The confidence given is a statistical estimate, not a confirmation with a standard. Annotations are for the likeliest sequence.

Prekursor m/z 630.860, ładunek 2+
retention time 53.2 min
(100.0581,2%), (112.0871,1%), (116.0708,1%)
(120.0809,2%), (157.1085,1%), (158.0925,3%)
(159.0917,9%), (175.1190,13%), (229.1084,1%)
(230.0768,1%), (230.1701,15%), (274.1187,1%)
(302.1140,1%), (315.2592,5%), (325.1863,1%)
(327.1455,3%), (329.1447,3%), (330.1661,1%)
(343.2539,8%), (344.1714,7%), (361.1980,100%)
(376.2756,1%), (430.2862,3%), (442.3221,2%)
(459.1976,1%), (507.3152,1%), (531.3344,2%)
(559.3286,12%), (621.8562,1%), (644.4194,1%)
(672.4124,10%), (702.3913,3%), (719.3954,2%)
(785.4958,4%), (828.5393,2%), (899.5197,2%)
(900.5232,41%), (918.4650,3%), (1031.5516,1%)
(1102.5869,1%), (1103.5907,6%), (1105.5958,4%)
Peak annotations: 175.12 = y1 +R; 361.20 = y2 +W; 702.39 = y5 +LLD; 918.47 = y7 +SE; 343.25 = b1 +[+229.1629]-L; 430.29 = b2 +S; 559.33 = b3 +E; 672.41 = b4 +L; 785.50 = b5 +L; 900.52 = b6 +D; 157.11 = y1-H2O; 158.09 = y1-NH3; 344.17 = y2-NH3; 459.20 = y3-NH3; 315.26 = a1; 531.33 = a3; 644.42 = a4; 621.86 = p-H2O 2+; 274.12 = int(DW-CO); 302.11 = int(DW); 330.17 = int(SEL); 112.09 = immonium R-NH3; 159.09 = immonium W; 230.17 = tag ion
Candidate sequences:
1. [+229.1629]-LSELLDWR (almost certain, 99%)
Cleavages seen: 7 of 7 | Protein match: Glycogen [starch] synthase (A0A6S4HKC6) | Location: 601-608

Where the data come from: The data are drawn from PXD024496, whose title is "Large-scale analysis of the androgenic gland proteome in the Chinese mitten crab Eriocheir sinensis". The sample comes from Eriocheir sinensis. The sample: material: androgenic gland. Digestion enzyme: trypsin. Mass spectrometer: Q Exactive HF. Fragmentation method: HCD.